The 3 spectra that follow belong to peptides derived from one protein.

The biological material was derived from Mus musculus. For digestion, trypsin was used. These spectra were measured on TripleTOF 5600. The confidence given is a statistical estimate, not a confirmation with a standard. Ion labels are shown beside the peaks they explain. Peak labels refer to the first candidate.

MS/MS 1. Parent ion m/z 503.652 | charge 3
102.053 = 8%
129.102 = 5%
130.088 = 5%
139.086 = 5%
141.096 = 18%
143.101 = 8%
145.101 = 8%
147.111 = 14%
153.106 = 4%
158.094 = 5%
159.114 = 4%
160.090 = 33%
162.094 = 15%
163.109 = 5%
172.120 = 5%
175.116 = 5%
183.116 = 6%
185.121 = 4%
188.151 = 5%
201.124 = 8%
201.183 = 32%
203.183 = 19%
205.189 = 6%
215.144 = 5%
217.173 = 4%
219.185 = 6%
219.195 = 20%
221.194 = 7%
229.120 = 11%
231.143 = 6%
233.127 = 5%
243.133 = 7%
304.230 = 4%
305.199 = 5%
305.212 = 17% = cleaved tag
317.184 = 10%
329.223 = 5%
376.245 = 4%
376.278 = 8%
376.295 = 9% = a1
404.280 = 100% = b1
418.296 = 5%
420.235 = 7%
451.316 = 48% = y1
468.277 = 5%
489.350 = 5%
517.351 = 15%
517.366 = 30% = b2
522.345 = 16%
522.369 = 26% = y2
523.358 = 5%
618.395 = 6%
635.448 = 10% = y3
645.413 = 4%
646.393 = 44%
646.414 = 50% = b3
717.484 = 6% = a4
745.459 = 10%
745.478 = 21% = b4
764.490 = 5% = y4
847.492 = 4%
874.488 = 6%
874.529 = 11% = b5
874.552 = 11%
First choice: [+304.2054]-VIEVELAK[+304.2054] - 99%

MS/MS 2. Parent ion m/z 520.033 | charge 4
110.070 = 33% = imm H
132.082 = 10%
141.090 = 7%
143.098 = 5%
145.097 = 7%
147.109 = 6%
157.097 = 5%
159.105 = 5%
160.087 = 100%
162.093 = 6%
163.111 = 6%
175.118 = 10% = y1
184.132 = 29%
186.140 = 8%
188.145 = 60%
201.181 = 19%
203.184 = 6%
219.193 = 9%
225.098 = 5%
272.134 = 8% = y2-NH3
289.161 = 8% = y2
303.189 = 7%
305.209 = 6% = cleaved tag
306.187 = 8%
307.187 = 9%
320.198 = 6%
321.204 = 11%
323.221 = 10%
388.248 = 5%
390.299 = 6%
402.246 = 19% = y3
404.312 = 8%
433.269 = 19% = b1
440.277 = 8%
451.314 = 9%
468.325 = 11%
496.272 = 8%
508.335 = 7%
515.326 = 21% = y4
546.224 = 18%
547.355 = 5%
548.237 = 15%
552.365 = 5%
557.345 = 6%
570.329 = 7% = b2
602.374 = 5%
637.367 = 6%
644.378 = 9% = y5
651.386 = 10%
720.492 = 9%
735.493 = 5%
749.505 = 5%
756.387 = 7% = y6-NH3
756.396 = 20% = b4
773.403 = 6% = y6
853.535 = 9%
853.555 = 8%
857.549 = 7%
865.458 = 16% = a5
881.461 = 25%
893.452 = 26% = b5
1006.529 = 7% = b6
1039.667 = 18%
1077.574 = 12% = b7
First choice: [+304.2054]-QHADHLALNEEIINR - 99%

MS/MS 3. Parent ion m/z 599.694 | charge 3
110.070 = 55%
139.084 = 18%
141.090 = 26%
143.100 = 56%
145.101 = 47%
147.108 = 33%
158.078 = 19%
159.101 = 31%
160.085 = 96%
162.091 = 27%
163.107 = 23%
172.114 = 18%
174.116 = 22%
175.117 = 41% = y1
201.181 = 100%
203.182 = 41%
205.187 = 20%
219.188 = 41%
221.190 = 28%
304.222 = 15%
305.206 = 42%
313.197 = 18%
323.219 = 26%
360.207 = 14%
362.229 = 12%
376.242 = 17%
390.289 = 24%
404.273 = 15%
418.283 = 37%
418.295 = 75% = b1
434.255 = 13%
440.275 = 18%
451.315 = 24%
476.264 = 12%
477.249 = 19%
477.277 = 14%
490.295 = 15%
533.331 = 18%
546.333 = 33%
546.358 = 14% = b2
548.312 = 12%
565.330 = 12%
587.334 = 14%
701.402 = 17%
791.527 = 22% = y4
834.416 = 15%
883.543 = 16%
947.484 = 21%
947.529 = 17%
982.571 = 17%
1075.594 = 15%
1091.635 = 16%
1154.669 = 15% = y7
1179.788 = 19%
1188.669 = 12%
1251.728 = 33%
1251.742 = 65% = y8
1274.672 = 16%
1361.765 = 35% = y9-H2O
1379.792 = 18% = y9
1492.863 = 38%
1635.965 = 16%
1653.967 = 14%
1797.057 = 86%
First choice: [+304.2054]-LQPSFEALK[+304.2054]R - 90%

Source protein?
Microtubule-actin cross-linking factor 1, isoforms 6/7 (Macf1, Q69ZZ9).